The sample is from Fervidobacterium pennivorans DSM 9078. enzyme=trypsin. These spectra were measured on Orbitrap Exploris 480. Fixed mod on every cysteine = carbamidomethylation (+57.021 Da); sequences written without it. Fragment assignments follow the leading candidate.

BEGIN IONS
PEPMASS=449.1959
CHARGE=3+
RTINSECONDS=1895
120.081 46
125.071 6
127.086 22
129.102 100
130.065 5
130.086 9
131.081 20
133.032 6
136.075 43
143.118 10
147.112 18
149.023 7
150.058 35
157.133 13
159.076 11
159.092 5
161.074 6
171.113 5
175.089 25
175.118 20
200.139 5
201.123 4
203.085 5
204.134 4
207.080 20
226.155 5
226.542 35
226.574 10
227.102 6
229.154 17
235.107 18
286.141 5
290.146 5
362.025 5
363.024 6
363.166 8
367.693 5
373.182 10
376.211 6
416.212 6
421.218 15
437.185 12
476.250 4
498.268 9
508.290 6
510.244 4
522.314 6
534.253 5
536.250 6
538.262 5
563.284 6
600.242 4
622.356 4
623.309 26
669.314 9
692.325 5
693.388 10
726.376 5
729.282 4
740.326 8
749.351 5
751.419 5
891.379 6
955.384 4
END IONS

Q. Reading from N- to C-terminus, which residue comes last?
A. Arginine (R).

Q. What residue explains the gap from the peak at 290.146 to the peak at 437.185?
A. The observed gap, 147.039, agrees with the residue mass of methionine (M) with oxidation, 147.035.

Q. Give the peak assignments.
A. 175.118 y1 +R | 290.146 y2 +D | 437.185 y3 +M(ox) | 600.242 y4 +Y | 729.282 y5 +E | 955.384 y7 +PE | 536.250 y4-CH4SO | 373.182 b3-H2O | 891.379 b7-H2O | 235.107 a2 | 120.081 immonium F | 136.075 immonium Y

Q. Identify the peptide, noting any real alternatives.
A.
- DFKPEEYM(ox)DR (confidence 99%)

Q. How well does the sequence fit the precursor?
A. With a calculated m/z of 449.1958, the error comes to +0.2 ppm.

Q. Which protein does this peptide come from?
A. 3-oxoacyl-[acyl-carrier-protein] synthase 2 (Ferpe_0891, H9UBW0), residues 55 to 64.